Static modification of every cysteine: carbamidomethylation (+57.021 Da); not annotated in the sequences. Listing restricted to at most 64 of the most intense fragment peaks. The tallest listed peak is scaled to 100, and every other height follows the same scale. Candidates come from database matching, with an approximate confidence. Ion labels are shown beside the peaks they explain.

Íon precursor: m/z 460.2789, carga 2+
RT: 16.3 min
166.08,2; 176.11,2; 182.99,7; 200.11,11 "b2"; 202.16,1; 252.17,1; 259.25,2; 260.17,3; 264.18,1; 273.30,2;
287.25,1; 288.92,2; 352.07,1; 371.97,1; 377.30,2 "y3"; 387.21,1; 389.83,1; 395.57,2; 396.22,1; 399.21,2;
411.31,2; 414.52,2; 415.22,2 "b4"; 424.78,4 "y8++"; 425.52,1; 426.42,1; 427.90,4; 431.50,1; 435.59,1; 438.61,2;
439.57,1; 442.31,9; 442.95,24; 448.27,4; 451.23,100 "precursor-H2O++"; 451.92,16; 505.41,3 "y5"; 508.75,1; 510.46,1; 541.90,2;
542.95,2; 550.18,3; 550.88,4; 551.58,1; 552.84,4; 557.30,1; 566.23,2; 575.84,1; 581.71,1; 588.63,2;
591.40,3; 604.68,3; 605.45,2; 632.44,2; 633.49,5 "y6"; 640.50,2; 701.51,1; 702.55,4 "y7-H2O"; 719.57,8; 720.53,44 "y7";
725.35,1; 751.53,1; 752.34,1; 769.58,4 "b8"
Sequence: AQSQGALLK[+4.0251] (very high)
PTMs: a SILAC label on K9
Theoretical neutral mass: 918.5436 Da
Intensity explained: 53%
Backbone bonds with an ion: 6 of 8
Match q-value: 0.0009
Protein: ATP-dependent 6-phosphofructokinase subunit alpha (PFK1, P16861)
Location: 90-98
Taxon: Saccharomyces cerevisiae
Observed mass: 918.543 Da

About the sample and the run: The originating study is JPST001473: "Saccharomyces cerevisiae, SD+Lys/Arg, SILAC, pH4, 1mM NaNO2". Species: Saccharomyces cerevisiae. Peptides were produced with trypsin as the protease. Precursors were fragmented using CID; instrument: LTQ Orbitrap. The fragment scans are low resolution (about ±0.5 m/z).